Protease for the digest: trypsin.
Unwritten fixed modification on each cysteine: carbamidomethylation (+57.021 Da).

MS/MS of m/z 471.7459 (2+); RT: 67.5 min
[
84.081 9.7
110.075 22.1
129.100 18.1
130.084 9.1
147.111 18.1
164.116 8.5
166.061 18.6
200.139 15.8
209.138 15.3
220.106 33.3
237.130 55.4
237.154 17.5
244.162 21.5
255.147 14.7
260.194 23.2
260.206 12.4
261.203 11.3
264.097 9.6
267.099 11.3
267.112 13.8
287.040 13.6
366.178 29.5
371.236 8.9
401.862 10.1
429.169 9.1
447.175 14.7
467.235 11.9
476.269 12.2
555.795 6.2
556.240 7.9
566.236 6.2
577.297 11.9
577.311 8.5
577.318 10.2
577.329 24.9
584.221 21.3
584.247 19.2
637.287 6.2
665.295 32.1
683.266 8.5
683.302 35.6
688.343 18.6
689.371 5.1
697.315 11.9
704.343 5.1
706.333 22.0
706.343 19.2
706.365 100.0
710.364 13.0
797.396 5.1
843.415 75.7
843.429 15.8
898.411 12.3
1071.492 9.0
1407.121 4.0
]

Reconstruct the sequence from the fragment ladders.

The precursor is at m/z 471.7459, its charge is 2+, and its neutral mass is 941.477 Da.

y series read C-terminus first; origin at water plus a proton (19.018):
y1 147.111: +128.093 = K
y2 260.194: +113.083 = L/I
y4 476.269: +216.075 = a mass that would fit D + T, or E + S
y5 577.318: +101.049 = T
y6 706.365: +129.047 = E
y7 843.415: +137.050 = H
Going from the last y ion to the whole peptide (MH+): 99.07 = V

b series | from N-terminus | start H+ (1.007):
b2 237.130: +236.123 = a mass that would fit H + V
b3 366.178: +129.048 = E
b(n) 683.302: +317.124 = a mass that would fit M + W
From the last b ion up to MH+ less water: 241.17 = a mass that would fit K + L/I

What the steps support is VHET[216.075]LK; they leave the rest open. L is written for L/I.

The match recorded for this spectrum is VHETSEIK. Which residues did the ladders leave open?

216.075 Da is SE, whose residues add up to 216.075.
Total: 941.482 Da calculated, 941.477 Da from the precursor.

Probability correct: 99%
Fragment ions:
mz,ion
706.365,y6
843.415,y7
237.130,b2
683.302,b6
665.295,b6-H2O
366.178,b3
260.194,y2
688.343,y6-H2O
129.100,y1-H2O
147.111,y1
209.138,a2
476.269,y4
577.318,y5
84.081,immonium K-NH3
130.084,y1-NH3
371.236,y3-H2O